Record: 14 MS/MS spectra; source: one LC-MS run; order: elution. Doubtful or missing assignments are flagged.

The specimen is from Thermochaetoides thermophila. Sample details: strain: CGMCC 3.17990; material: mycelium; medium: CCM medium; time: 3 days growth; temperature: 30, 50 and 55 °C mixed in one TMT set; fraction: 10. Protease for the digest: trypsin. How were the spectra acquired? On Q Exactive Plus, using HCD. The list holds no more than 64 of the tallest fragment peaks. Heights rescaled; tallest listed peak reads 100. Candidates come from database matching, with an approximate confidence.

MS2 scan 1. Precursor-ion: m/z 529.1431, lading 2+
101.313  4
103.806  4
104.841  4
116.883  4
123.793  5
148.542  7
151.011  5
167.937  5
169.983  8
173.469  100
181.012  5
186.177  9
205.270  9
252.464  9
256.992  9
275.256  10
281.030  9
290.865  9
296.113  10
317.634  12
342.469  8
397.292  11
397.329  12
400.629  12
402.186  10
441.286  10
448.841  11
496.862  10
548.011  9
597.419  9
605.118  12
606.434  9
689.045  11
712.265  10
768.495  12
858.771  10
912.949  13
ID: none found
Observed mass: 1056.272 Da

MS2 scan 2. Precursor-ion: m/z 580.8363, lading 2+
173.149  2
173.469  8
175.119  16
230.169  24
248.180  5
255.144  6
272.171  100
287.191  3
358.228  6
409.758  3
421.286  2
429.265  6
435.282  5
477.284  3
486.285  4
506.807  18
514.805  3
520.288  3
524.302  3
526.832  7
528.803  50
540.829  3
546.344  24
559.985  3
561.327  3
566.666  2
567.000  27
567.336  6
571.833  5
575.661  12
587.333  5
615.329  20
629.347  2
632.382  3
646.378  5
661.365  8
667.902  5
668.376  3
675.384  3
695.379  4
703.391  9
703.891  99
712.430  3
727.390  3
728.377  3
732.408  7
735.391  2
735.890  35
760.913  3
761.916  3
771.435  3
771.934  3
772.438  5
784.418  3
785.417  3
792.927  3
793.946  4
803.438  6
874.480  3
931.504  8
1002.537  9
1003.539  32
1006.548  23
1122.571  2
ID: no reliable match
Observed mass: 1159.658 Da

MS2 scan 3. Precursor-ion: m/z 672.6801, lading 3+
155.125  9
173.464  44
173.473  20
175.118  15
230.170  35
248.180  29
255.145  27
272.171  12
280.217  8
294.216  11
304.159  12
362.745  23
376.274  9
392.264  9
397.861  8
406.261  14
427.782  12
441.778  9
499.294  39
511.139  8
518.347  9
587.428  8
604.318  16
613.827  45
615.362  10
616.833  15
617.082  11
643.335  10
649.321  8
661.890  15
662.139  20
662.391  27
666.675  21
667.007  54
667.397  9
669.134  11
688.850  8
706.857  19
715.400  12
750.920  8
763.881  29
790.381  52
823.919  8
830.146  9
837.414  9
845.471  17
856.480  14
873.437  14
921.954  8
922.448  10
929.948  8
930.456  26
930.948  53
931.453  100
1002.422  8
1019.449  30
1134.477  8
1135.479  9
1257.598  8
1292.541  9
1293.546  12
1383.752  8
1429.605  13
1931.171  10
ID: not identified
Observed mass: 2015.018 Da

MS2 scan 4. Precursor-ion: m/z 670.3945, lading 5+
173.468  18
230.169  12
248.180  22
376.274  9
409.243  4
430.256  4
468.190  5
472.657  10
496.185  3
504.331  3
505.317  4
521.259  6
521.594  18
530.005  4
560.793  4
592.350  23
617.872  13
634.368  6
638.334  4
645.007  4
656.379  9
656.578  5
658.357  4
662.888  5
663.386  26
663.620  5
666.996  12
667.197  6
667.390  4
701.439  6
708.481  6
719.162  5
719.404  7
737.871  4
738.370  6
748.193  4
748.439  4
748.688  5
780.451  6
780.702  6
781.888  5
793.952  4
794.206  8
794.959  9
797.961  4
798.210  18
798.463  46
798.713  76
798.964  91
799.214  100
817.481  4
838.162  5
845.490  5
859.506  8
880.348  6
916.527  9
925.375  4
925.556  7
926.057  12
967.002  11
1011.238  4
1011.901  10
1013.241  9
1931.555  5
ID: no peptide assigned
Observed mass: 3346.936 Da

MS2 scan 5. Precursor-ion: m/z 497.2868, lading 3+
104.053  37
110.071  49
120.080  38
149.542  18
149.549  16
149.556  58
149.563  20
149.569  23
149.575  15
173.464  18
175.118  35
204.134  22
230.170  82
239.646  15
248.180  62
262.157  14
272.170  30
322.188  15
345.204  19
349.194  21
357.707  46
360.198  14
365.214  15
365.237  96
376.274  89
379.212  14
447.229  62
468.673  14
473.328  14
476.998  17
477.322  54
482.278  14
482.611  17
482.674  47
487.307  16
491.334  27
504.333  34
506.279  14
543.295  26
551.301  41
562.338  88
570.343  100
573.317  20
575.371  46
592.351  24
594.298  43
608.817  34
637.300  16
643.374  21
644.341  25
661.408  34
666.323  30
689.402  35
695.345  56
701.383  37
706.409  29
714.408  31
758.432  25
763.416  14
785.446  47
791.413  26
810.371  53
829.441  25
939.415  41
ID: not identified
Observed mass: 1488.839 Da

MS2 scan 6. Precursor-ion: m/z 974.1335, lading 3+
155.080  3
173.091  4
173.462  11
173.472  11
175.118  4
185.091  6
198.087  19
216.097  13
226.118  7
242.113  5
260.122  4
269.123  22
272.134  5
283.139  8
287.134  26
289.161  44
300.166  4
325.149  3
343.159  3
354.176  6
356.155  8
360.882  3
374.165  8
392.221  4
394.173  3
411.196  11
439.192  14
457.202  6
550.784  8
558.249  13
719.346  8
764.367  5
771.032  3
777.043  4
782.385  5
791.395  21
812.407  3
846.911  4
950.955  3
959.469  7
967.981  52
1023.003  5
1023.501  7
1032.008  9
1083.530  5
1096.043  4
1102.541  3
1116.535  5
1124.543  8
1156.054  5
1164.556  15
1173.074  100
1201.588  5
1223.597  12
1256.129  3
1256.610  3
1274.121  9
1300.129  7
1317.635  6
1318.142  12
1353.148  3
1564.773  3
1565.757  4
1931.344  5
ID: unassigned
Observed mass: 2919.379 Da

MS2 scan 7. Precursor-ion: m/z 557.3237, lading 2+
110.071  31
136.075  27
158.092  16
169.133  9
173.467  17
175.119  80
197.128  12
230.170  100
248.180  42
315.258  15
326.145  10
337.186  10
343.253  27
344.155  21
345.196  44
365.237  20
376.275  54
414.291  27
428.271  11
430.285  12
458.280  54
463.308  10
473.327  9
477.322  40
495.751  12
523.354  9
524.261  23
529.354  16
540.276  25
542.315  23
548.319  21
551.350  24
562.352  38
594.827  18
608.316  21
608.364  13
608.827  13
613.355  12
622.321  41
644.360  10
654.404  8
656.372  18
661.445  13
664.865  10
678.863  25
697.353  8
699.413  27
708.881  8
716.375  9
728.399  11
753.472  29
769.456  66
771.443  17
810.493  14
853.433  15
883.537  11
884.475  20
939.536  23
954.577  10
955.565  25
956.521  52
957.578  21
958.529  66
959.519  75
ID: [TMT6plex]-DLVPVGER, strong, 85%
Modified residues: a TMT 6/10/11-plex tag on the N-terminus | Chemical formula: C46[13C]4H85N12[15N]O15 | Calculated monoisotopic mass: 1112.6393 Da | Mass error: -5.8 ppm | Backbone bonds with an ion: 6 of 7 | Observed mass: 1112.633 Da
Explained peaks:
230.170,whole tag
175.119,y1
769.456,y7
458.280,b2
345.196,b1
753.472,b5
540.276,y5-NH3
939.536,b7
344.155,y3-NH3
548.319,precursor-H2O++
656.372,y6
529.354,a3
158.092,y1-NH3
810.493,b6
430.285,a2
654.404,b4

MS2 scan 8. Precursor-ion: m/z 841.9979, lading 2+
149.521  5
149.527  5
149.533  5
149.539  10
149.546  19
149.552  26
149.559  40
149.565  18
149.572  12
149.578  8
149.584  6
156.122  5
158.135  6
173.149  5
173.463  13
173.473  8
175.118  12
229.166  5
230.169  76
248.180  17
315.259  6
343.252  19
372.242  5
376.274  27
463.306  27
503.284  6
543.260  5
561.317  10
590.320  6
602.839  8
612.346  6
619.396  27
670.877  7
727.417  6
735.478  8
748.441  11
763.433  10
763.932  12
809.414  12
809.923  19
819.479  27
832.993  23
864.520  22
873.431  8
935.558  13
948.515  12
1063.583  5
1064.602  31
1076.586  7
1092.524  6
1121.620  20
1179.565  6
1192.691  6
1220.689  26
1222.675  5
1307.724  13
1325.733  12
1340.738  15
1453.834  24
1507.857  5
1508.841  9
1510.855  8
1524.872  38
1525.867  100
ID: unidentified
Observed mass: 1681.981 Da

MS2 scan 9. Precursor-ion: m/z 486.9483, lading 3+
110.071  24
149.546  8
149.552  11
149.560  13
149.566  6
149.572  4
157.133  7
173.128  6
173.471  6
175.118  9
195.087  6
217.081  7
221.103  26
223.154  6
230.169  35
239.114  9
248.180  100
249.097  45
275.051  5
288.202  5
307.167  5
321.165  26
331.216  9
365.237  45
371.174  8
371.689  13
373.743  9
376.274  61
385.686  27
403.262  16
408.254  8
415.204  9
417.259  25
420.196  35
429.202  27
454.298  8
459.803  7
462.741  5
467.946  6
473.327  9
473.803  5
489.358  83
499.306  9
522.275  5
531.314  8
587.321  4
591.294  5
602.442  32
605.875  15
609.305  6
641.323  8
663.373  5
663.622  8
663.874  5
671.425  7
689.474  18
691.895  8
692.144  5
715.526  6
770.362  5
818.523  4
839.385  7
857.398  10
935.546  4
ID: no reliable match
Observed mass: 1457.823 Da

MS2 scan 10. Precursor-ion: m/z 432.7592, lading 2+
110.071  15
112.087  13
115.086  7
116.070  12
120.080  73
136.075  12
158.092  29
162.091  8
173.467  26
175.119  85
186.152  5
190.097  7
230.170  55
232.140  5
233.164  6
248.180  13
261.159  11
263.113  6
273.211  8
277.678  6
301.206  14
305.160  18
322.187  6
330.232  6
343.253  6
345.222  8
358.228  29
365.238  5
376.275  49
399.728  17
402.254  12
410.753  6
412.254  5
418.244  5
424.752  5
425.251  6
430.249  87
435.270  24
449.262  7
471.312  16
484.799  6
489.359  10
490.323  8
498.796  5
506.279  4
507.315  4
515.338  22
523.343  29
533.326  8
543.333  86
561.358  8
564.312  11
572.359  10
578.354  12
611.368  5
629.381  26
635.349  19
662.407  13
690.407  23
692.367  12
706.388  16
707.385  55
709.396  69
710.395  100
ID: not identified
Observed mass: 863.504 Da

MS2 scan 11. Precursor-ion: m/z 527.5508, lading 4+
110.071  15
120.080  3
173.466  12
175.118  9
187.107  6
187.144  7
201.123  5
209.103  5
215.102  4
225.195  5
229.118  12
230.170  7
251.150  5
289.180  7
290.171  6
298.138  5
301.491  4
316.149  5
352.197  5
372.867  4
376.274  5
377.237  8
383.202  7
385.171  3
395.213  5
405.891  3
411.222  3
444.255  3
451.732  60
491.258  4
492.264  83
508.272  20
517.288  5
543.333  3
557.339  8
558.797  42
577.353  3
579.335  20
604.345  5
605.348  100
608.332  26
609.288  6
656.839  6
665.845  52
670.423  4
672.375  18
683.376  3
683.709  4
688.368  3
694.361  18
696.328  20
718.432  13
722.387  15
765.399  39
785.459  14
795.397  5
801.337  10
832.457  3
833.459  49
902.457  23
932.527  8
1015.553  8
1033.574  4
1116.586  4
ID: unassigned
Observed mass: 2106.174 Da

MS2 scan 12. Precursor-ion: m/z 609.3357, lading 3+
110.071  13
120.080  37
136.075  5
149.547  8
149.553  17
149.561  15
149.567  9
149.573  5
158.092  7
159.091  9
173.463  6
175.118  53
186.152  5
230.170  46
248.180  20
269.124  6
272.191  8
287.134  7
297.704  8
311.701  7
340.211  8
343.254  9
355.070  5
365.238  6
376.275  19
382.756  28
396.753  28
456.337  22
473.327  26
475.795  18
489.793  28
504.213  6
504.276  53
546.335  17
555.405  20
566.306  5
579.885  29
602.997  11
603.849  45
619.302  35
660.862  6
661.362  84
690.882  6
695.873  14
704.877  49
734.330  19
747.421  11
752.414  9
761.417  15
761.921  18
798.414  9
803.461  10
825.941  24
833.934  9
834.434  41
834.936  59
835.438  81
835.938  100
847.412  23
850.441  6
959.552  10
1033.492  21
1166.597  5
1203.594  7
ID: unknown
Observed mass: 1824.985 Da

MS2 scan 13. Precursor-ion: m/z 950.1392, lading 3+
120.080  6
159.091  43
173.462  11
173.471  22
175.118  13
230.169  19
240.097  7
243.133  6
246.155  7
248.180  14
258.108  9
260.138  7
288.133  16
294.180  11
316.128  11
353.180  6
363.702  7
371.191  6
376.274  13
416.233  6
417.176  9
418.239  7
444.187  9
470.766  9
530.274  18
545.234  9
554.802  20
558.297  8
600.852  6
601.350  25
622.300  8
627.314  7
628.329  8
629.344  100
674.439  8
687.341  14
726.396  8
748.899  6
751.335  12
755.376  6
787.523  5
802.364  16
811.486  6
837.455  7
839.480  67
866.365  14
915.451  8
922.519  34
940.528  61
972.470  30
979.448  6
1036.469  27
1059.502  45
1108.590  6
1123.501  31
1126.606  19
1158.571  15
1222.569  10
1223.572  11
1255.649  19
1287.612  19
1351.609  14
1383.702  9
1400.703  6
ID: unassigned
Observed mass: 2847.396 Da

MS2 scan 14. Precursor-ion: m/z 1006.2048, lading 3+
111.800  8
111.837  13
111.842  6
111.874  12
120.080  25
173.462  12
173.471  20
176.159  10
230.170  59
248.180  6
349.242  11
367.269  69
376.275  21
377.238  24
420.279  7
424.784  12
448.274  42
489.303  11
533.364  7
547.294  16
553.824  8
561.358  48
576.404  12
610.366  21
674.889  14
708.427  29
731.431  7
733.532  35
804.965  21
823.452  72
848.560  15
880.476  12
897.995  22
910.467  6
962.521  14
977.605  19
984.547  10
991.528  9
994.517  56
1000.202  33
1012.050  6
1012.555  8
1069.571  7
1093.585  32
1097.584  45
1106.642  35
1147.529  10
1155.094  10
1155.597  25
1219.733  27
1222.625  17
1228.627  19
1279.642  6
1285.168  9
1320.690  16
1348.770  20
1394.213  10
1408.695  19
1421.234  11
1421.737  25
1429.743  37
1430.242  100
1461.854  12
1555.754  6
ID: no confident match
Observed mass: 3015.593 Da